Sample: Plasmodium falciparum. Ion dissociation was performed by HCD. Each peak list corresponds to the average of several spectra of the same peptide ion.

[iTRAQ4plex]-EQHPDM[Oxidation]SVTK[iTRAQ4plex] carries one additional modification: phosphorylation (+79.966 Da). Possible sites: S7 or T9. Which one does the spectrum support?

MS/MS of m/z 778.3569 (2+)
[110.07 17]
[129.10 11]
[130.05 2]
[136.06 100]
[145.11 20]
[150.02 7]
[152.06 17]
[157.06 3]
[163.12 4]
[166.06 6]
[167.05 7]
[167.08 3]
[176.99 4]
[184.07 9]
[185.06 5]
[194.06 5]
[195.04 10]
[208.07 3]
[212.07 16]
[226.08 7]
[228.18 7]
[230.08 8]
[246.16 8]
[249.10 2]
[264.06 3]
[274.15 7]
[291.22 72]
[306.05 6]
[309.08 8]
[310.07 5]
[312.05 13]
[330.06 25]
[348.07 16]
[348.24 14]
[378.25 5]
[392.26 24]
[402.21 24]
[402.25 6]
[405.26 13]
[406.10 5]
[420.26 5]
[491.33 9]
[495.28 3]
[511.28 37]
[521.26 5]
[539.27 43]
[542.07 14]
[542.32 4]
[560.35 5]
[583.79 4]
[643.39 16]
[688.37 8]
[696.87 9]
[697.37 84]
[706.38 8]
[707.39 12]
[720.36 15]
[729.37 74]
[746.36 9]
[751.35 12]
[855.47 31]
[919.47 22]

The signal assigned to y2 at 392.26 and y3 at 491.33 is compatible with S7 and not with T9. S7 is the site: [iTRAQ4plex]-EQHPDM[Oxidation]S[Phospho]VTK[iTRAQ4plex].

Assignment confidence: confident
Assignments: {"110.07": "imm H", "145.11": "tag ion", "246.16": "a1", "274.15": "b1", "291.22": "y1", "392.26": "y2", "402.21": "b2", "491.33": "y3", "511.28": "a3", "521.26": "b3-H2O", "539.27": "b3", "560.35": "y4-H3PO4", "707.39": "y5-H3PO4", "729.37": "precursor-H3PO4 2+", "746.36": "precursor-CH4SO 2+", "751.35": "b5", "919.47": "y7-H3PO4"}